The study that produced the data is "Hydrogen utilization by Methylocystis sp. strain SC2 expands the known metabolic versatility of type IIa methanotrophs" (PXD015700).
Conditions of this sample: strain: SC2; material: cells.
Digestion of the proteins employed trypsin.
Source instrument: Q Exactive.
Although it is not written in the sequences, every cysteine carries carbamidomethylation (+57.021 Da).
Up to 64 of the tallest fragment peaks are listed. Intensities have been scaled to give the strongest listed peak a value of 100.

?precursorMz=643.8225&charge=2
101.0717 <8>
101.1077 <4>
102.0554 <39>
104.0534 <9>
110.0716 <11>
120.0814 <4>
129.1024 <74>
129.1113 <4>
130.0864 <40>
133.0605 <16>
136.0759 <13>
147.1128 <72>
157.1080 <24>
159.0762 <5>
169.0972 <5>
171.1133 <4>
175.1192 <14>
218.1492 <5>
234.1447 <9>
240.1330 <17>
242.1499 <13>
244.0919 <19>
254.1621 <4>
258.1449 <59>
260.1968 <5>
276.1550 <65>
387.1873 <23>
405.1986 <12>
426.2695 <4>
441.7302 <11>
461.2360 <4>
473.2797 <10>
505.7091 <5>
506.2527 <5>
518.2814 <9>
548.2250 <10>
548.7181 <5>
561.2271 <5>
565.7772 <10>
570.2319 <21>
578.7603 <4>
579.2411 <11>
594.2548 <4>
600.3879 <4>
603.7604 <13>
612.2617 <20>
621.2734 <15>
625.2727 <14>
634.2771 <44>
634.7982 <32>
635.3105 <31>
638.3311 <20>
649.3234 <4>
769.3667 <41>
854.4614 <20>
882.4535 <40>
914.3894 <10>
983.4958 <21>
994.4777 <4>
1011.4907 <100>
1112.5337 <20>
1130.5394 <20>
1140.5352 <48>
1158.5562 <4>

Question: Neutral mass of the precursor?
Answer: 1285.630 Da. Working: subtract the proton mass 1.00728 from the m/z, then multiply by 2.

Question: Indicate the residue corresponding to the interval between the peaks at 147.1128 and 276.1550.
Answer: The gap equals 129.0422 and corresponds to glutamate (E), which has a residue mass of 129.0426.

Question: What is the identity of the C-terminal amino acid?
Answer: Lysine, i.e. K.

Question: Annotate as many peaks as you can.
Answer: 147.1128 y1 +K; 276.1550 y2 +E; 405.1986 y3 +E; 518.2814 y4 +L; 649.3234 y5 +M; 1130.5394 y10; 565.7772 y10(2+); 254.1621 b2 +RP; 638.3311 b6; 769.3667 b7 +M; 882.4535 b8 +L; 441.7302 b8(2+); 1011.4907 b9 +E; 506.2527 b9(2+); 1140.5352 b10 +E; 129.1024 y1-H2O; 130.0864 y1-NH3; 258.1449 y2-H2O; 387.1873 y3-H2O; 1112.5337 y10-H2O; 994.4777 b9-NH3; 129.1113 a1; 854.4614 a8; 983.4958 a9; 635.3105 prec-NH3(2+); 159.0762 int(SA); 101.1077 immonium K; 102.0554 immonium E; 104.0534 immonium M

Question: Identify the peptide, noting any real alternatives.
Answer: RPPSAEMLEEK [99%]

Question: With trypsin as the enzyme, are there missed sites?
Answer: No site was missed.

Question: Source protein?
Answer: Beta-ketoacyl-[acyl-carrier-protein] synthase III (fabH, A0ABX6EJK7, Methylocystis rosea), residues 201 to 211.